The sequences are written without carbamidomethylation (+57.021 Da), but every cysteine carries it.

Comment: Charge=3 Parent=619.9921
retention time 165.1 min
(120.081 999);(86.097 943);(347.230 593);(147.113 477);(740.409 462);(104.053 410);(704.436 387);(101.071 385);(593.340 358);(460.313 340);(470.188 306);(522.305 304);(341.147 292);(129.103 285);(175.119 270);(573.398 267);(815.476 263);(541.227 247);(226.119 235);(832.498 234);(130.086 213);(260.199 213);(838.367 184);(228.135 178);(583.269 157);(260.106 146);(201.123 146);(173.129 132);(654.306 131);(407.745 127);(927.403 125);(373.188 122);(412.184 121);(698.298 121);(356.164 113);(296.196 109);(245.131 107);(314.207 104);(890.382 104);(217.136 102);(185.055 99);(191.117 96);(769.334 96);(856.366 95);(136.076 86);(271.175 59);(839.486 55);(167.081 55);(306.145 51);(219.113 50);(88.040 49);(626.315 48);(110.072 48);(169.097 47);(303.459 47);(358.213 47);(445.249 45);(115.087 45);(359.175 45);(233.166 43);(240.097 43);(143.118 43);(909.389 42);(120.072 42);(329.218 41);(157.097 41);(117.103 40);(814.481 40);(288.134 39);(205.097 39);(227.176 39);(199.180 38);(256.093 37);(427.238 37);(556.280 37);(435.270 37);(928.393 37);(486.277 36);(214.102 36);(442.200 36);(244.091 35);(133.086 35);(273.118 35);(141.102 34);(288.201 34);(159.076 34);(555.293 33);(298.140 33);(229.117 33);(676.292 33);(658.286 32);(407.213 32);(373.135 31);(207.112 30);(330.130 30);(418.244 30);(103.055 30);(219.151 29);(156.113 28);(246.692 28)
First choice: APQDEIDSAVQMLLSLK
Conf.: confident, 99%
Could also be: none close
Monoisotopic mass: 1856.9554 Da
Precursor mass error: -0.5 ppm
Share of listed intensity explained: 67%
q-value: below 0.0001
Taxon: Felis catus
Observed mass: 1856.954 Da
Order taken from the database: A1-P2, Q3-D4
Peak identities:
Imm-L/I 86.097
Imm-D 88.040
Imm-Q 101.071
Imm-M 104.053
y(1)-18 129.103
y(1)-17 130.086
a(2) 141.102
y(1) 147.113
int. SA 159.076
b(2) 169.097
int. LS-28 173.129
int. LL-28 199.180
int. LS 201.123
int. ML-28 217.136
int. PQ 226.119
int. LL 227.176
int. VQ 228.135
int. ID 229.117
int. QD 244.091
int. ML 245.131
int. QM 260.106
y(2) 260.199
int. LLS-18 296.196
int. LLS 314.207
y(3)-18 329.218
int. PQD 341.147
y(3) 347.230
int. VQM 359.175
int. QDE 373.135
int. QML 373.188
y(7)-18^2 407.745
b(4) 412.184
int. MLLS 445.249
y(4) 460.313
int. PQDE 470.188
int. QMLL 486.277
b(5) 541.227
y(5) 573.398
int. PQDEI 583.269
a(6) 626.315
b(6) 654.306
int. PQDEID 698.298
y(6) 704.436
b(7) 769.334
y(7)-18 814.481
y(7)-17 815.476
y(7) 832.498
b(8)-18 838.367
b(8) 856.366
b(9)-18 909.389
b(9) 927.403
Likely co-fragmented peptide: FGVEQDVDMVFASFIR [z=3] - y(1) 175.119, b(2) 205.097, y(2) 288.201, y(3) 435.270, y(4) 522.305, y(5) 593.340, b(6) 676.292, y(6) 740.409

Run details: Sample source (organism): Felis catus. Sample conditions: material: brain tissue; health: healthy. For digestion, trypsin was used. Setup: Q Exactive HF, HCD.